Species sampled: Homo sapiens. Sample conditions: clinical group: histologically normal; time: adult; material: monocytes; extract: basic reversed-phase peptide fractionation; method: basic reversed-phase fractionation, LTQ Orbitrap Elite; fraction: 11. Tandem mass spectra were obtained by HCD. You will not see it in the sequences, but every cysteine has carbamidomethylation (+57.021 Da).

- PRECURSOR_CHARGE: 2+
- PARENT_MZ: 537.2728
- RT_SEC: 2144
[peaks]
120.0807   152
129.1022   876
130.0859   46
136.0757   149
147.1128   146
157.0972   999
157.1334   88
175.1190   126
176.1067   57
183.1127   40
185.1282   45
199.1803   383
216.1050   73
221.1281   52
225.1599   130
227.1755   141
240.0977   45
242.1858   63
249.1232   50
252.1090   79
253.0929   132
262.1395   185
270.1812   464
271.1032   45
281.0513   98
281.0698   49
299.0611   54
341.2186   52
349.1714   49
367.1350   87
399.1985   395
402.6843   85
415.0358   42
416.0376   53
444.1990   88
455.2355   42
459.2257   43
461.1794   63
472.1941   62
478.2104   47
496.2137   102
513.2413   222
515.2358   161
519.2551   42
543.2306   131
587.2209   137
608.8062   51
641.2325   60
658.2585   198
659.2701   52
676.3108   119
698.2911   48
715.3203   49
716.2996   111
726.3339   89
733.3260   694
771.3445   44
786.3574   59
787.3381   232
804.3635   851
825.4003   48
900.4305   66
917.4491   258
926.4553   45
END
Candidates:
1. [Carbamyl]-LLAGYNHDK [confident]
Modified residues: carbamylation on the N-terminus | Precursor error: +0.8 ppm | Intensity explained: 69% | Backbone bonds with an ion: 8 of 8 | Observed mass: 1072.531 Da
Ion assignments: 129.1022 = a1+; 130.0859 = y1-NH3+; 136.0757 = imm. Y; 147.1128 = y1+; 157.0972 = b1+; 157.1334 = internal LA-CO; 185.1282 = internal LA; 242.1858 = a2+; 252.1090 = internal NH; 253.0929 = internal HD; 262.1395 = y2+; 270.1812 = b2+; 341.2186 = b3+; 367.1350 = internal NHD; 399.1985 = y3+; 402.6843 = y7++; 459.2257 = y8++; 472.1941 = internal GYNH; 496.2137 = y4-NH3+; 513.2413 = y4+; 676.3108 = y5+; 715.3203 = y6-H2O+; 716.2996 = y6-NH3+; 733.3260 = y6+; 786.3574 = y7-H2O+; 787.3381 = y7-NH3+; 804.3635 = y7+; 917.4491 = y8+